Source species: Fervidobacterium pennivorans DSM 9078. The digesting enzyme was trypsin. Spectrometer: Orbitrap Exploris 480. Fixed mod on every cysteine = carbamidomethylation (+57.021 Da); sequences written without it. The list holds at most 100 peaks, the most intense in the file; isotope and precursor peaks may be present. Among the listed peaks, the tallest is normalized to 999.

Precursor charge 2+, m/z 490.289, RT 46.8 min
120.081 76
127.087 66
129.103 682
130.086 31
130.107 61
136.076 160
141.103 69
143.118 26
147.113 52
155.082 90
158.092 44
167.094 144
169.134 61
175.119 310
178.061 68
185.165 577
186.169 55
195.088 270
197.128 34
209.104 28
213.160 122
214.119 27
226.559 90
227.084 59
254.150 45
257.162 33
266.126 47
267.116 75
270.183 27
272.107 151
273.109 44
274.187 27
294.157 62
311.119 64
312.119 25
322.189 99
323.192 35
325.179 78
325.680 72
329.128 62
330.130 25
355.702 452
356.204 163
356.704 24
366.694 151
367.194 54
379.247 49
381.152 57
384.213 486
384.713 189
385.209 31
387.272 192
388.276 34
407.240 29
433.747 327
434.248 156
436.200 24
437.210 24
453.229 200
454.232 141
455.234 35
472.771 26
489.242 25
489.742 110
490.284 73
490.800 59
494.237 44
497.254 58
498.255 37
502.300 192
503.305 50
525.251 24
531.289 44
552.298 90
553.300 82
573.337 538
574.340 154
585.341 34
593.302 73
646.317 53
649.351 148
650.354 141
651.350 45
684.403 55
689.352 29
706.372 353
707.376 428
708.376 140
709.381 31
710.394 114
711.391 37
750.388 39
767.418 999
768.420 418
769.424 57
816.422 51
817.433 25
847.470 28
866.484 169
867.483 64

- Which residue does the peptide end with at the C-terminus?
  R = arginine.

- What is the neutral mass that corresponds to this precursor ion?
  Computed: 978.563 Da. Method: (m/z − 1.00728) × 2.

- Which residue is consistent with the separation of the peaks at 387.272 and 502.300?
  A difference of 115.028 is observed; it matches aspartate (D), residue mass 115.027.

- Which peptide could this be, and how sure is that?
  IVGHADIVR - 99%

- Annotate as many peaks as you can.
  * 767.418 = y7
* 185.165 = a2
* 573.337 = y5
* 384.213 = y7++
* 355.702 = y6++
* 768.420 = y7 iso1
* 433.747 = y8++
* 175.119 = y1
* 195.088 = internal GH
* 502.300 = y4
* 387.272 = y3
* 384.713 = y7++ iso1
* 866.484 = y8
* 356.204 = y6++ iso1
* 434.248 = y8++ iso1
* 574.340 = y5 iso1
* 167.094 = internal GH-CO
* 213.160 = b2
* 710.394 = y6
* 593.302 = b6
* 867.483 = y8 iso1
* 294.157 = internal VGH
* 381.152 = internal GHAD
* 769.424 = y7 iso2
* 186.169 = a2 iso1
* 503.305 = y4 iso1
* 379.247 = a4
* 266.126 = internal GHA
* 158.092 = y1-NH3
* 750.388 = y7-NH3
* 711.391 = y6 iso1
* 388.276 = y3 iso1
* 257.162 = y2-NH3
* 407.240 = b4
* 209.104 = internal HA
* 274.187 = y2
* 270.183 = b3
* 356.704 = y6++ iso2